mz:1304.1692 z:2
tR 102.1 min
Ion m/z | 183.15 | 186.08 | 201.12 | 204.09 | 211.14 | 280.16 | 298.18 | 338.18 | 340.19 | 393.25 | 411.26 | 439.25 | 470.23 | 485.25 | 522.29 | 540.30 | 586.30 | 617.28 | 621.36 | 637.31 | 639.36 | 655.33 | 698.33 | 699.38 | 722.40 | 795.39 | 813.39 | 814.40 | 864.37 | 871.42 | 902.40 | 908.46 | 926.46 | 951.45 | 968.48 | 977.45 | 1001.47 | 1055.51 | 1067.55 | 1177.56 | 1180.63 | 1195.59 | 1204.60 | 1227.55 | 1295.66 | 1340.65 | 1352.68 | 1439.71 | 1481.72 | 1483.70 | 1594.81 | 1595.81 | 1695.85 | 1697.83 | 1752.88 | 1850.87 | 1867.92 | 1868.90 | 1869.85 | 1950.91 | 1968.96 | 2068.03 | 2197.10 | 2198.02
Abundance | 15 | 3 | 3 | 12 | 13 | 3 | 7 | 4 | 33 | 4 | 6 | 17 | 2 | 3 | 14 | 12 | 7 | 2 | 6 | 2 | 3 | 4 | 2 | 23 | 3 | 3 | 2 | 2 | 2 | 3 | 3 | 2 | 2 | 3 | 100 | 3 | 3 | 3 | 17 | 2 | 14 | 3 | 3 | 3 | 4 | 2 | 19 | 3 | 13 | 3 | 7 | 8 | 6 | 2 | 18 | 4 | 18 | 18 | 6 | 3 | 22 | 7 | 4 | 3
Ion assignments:
338.18 → y2
485.25 → y3
586.30 → y4
699.38 → y5
814.40 → y6
871.42 → y7
968.48 → y8
1067.55 → y9
1180.63 → y10
1295.66 → y11
1352.68 → y12
1481.72 → y13
1594.81 → y14
1695.85 → y15
1752.88 → y16
1867.92 → y17
1968.96 → y18
2068.03 → y19
201.12 → b2
298.18 → b3
411.26 → b4
540.30 → b5
639.36 → b6
951.45 → y8-NH3
1850.87 → y17-NH3
1195.59 → y22-NH3²⁺
280.16 → b3-H2O
393.25 → b4-H2O
522.29 → b5-H2O
621.36 → b6-H2O
722.40 → b7-H2O
183.15 → int. LP-CO
211.14 → int. LP
340.19 → int. PIE
439.25 → int. PIEV
655.33 → int. PIEVTN(+0.98)
1595.81 → y14+i
Best hit: SLPIEVTN(+0.98)GTLEGDIVPGDITFYR [99%]
Precursor mass error: +4.7 ppm

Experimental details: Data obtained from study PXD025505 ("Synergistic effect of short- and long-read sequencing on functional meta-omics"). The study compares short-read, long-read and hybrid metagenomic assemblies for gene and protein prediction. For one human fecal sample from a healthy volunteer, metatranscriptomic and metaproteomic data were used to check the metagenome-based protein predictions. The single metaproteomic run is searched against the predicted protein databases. The sample: organism: human gut metagenome; material: feces; clinical group: healthy; extract: protein fraction from sequential DNA/RNA/protein extraction, in-gel tryptic digest. Proteins were digested with trypsin. MS instrument: Q Exactive HF.